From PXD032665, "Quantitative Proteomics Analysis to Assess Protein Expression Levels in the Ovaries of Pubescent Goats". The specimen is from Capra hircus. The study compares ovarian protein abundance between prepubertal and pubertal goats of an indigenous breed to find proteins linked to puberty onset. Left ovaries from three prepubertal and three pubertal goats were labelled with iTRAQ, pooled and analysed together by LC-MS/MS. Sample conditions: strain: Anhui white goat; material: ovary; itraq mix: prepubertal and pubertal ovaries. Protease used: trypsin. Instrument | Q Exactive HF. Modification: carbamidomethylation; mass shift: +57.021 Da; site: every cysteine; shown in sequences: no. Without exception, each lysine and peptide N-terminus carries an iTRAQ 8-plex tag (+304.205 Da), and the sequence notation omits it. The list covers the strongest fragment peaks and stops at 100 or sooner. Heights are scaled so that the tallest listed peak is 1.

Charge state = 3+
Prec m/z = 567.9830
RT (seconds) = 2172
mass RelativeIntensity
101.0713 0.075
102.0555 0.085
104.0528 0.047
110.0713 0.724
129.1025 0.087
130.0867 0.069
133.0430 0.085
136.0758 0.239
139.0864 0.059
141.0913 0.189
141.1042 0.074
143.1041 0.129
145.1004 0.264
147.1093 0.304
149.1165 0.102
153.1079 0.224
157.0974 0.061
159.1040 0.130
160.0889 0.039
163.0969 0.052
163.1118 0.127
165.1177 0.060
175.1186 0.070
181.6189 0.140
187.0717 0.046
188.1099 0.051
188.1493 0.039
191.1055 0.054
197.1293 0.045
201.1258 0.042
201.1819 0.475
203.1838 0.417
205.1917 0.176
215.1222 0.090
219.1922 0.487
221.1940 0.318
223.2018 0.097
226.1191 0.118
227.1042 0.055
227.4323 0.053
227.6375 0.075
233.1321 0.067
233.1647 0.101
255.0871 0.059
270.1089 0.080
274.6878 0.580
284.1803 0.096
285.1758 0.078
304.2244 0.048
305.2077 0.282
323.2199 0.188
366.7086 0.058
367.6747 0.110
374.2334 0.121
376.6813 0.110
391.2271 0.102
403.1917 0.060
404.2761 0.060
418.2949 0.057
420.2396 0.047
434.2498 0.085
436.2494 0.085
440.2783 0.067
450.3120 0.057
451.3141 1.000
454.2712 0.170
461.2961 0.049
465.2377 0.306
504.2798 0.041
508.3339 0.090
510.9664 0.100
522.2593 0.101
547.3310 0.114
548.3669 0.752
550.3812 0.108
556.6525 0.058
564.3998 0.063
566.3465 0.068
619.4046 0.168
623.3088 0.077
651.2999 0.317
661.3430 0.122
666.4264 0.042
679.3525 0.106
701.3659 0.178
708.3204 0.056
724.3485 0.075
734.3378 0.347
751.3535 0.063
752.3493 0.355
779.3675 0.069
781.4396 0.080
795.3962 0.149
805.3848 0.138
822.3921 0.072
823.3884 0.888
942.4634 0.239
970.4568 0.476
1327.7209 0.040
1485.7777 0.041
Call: CGETAFIAPK
Probability: 0.99
PTMs: only the fixed ones | Intensity explained: 41%
Ion assignments:
E immonium	102.0555
C(cam) immonium	133.0430
y2 2+	274.6878
tag ion	305.2077
y5 2+	440.2783
y1	451.3141
b1	465.2377
b2	522.2593
y2	548.3669
y3	619.4046
a3	623.3088
b3	651.2999
b4-H2O	734.3378
b4	752.3493
a5	795.3962
b5-H2O	805.3848
b5	823.3884
a6	942.4634
b6	970.4568